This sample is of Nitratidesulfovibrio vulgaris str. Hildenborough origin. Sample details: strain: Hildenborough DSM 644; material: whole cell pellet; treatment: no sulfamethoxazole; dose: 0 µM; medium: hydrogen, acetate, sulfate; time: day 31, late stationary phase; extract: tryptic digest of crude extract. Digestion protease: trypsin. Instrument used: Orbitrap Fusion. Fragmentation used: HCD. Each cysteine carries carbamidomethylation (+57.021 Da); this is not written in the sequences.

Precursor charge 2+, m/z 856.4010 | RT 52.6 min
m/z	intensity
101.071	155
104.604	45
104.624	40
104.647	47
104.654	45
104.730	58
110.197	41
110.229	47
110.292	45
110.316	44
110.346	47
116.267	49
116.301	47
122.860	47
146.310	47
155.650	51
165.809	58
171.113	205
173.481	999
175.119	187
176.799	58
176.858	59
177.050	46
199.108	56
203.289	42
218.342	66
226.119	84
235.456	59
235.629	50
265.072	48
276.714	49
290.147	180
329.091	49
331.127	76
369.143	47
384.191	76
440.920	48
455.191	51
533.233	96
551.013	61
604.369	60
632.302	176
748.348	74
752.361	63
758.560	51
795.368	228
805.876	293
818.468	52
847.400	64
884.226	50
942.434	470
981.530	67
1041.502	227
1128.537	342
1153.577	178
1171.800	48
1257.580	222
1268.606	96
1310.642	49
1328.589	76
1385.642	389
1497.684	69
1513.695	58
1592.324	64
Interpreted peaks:
m/z 942.434: y7+
m/z 1385.642: y12+
m/z 1128.537: y9+
m/z 805.876: y14++
m/z 795.368: y6+
m/z 1041.502: y8+
m/z 1257.580: y10+
m/z 171.113: a2+
m/z 175.119: y1+
m/z 290.147: y2+
m/z 632.302: y5+
m/z 101.071: imm(Q)
m/z 533.233: y4+
m/z 226.119: internal-PQ
m/z 384.191: b4+
m/z 748.348: y13-H2O++
m/z 847.400: p-H2O++
m/z 752.361: b8-H2O+
m/z 1513.695: y13+
m/z 199.108: b2+
Candidates, best first:
1. TPQGAESVFYVQDDR (99%)
Modifications: none
Elemental formula: C74H110N20O27
Theoretical neutral mass: 1710.7849 Da
Intensity explained: 52%
Bonds covered: 13 of 14
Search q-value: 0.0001
Protein: Response regulator (DVU_0722, Q72E57)
Measured neutral mass: 1710.787 Da
Residues the ladder does not order: Q12-D13